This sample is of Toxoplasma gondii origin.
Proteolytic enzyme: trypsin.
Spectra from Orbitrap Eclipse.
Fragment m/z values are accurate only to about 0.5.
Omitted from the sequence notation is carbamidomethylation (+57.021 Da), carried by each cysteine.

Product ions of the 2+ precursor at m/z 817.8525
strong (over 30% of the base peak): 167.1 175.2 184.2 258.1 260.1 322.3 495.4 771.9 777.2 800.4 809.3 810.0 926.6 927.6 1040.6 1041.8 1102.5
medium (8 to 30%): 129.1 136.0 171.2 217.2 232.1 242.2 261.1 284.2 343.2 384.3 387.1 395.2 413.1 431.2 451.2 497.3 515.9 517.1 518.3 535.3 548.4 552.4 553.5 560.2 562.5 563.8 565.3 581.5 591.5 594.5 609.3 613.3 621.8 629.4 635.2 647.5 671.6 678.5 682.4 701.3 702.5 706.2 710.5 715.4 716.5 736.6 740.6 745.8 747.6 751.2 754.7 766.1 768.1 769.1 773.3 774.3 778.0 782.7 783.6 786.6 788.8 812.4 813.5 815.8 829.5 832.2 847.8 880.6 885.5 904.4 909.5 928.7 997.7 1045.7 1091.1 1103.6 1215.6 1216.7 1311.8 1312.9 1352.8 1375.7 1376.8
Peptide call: QMSTM(+15.99)NPNYTEFR
P(correct): 0.99
Not ruled out: none
PTMs: oxidation on M5; Elemental formula: C68H103N19O24S2; Precursor error: +2.4 ppm; Protein match: Cell-cycle-associated protein kinase GSK, putative (TGME49_265330, A0A125YY77); Position in protein: 275-287; Order not fixed by the main ion series: Q1-M2, S3-T4
Marked peaks:
- 175.2: y1
- 232.1: a2
- 242.2: b2-H2O
- 260.1: b2
- 322.3: y2
- 431.2: b4-NH3
- 451.2: y3
- 552.4: y4
- 553.5: y4 M+1
- 594.5: y9 2+
- 715.4: y5
- 809.3: prec-H2O 2+
- 829.5: y6
- 909.5: y7-NH3
- 926.6: y7
- 927.6: y7 M+1
- 1040.6: y8
- 1041.8: y8 M+1
- 1375.7: y11
- 1376.8: y11 M+1